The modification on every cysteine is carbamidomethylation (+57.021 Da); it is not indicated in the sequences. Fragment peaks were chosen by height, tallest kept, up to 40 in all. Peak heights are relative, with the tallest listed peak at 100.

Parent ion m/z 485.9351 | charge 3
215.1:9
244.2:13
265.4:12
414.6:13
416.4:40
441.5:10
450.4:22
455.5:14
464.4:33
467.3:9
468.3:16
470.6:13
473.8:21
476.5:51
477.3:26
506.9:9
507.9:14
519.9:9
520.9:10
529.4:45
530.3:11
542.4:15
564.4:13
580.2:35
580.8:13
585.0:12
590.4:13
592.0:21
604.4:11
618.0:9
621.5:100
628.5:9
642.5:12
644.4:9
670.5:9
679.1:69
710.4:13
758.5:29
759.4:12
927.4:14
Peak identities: 621.5 = y10++, 679.1 = y11++, 529.4 = y4, 416.4 = y3, 464.4 = b8++, 507.9 = y8++, 927.4 = b8, 414.6 = b7++ or y10+++, 564.4 = y9++, 265.4 = y4++, 585.0 = b10++, 530.3 = y4 13C, 520.9 = b9++, 628.5 = y5, 215.1 = b2
ID: VDNLRDDVIQIR
Estimated confidence: high
Chemical formula: C61H106N20O21
Calculated monoisotopic mass: 1454.7841 Da
Error: -0.5 ppm
Explained intensity: 49%
Cleavages seen: 8 of 11
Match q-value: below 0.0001
Precursor neutral mass: 1454.783 Da

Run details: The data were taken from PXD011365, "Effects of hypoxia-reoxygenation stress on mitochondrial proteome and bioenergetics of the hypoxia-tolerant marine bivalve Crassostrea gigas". Taxon: Magallana gigas. Recorded for this sample: material: gill mitochondria; extract: phosphoprotein-enriched mitochondrial proteins. The protease here was trypsin. Fragments were measured at unit resolution, so match them within 0.5 m/z.